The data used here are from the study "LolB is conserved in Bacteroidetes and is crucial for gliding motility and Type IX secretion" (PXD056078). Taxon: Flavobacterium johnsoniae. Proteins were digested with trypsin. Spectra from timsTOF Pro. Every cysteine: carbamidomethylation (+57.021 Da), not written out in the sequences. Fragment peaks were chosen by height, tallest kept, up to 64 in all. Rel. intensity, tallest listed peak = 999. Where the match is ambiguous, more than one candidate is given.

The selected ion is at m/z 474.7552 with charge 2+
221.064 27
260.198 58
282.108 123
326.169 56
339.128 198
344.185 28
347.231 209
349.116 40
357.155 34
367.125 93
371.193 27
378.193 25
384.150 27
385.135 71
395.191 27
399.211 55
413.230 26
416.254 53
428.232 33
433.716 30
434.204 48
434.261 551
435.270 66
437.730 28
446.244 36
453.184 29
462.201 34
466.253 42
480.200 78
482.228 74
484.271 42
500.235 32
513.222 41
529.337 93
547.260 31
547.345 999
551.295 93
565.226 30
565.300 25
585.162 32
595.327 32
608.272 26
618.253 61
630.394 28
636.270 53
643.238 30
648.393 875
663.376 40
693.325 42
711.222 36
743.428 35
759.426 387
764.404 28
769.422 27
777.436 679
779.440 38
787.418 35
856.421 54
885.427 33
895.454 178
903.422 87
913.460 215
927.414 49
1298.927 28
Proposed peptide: GNETLSSLK
Reliability: 99%
Mods: none
Precursor error: +3.7 ppm
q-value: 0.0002
From protein: Iron complex outermembrane recepter protein (SAMN05444388_101540, A0A1M5GRV9)
Residues: 613-621
Protein's organism: Flavobacterium johnsoniae
Precursor neutral mass: 947.496 Da
Order not fixed by the main ion series: L8-K9
Fragment matches: y_2 = 260.198; y_3 = 347.231; b_4-H2O = 384.150; b_4-NH3 = 385.135; y_4-H2O = 416.254; y_4 = 434.261; y_8-NH3 2+ = 437.730; y_8 2+ = 446.244; y_5-H2O = 529.337; y_5 = 547.345; y_6 = 648.393; y_7-H2O = 759.426; y_7 = 777.436